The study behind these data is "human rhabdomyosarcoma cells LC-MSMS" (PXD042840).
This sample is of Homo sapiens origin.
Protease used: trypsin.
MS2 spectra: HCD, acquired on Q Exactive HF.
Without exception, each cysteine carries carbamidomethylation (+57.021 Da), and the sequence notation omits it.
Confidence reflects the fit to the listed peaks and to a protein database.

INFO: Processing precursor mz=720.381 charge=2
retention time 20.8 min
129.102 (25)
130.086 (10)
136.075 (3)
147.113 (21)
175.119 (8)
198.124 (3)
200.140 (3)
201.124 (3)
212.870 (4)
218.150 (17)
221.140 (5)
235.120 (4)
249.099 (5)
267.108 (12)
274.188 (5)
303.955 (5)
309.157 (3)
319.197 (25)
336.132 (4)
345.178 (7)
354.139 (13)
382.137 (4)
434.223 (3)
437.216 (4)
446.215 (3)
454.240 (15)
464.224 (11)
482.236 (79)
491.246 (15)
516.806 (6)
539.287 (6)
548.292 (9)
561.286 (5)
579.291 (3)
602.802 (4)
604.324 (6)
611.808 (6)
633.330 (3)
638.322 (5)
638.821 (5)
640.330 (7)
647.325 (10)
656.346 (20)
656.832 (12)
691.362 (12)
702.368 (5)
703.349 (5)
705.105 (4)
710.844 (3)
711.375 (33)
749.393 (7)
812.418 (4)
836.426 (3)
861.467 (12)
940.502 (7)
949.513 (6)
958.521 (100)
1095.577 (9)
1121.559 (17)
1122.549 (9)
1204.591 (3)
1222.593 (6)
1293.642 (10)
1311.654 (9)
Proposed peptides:
#1 KSEHPGLSIGDTAK: 99%
Theoretical neutral mass: 1438.7416 Da
Intensity explained: 81%
Cleavages seen: 11 of 13
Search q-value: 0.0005
Measured neutral mass: 1438.747 Da
Cleavage: one end was not made by the enzyme
Order not shown by the fragments: S2-E3, G6-L7
Identified fragments: 147.113 (y1 +K), 218.150 (y2 +A), 319.197 (y3 +T), 434.223 (y4 +D), 491.246 (y5 +G), 604.324 (y6 +I), 691.362 (y7 +S), 861.467 (y9 +GL), 958.521 (y10 +P), 1095.577 (y11 +H), 548.292 (y11++), 1311.654 (y13 +SE), 345.178 (b3 +KSE), 482.236 (b4 +H), 579.291 (b5 +P), 749.393 (b7 +GL), 836.426 (b8 +S), 949.513 (b9 +I), 1121.559 (b11 +GD), 561.286 (b11++), 611.808 (b12++ +T), 1293.642 (b13 +A), 647.325 (b13++), 129.102 (y1-H2O), 130.086 (y1-NH3), 200.140 (y2-H2O), 201.124 (y2-NH3), 940.502 (y10-H2O), 539.287 (y11-H2O++), 198.124 (b2-H2O), 464.224 (b4-H2O), 1204.591 (b12-H2O), 602.802 (b12-H2O++), 638.322 (b13-H2O++), 454.240 (a4), 711.375 (parent-H2O++), 235.120 (internal HP), 249.099 (internal EH-H2O), 267.108 (internal EH), 336.132 (internal SEH-H2O), 354.139 (internal SEH), 638.821 (b13-H2O++ M+1)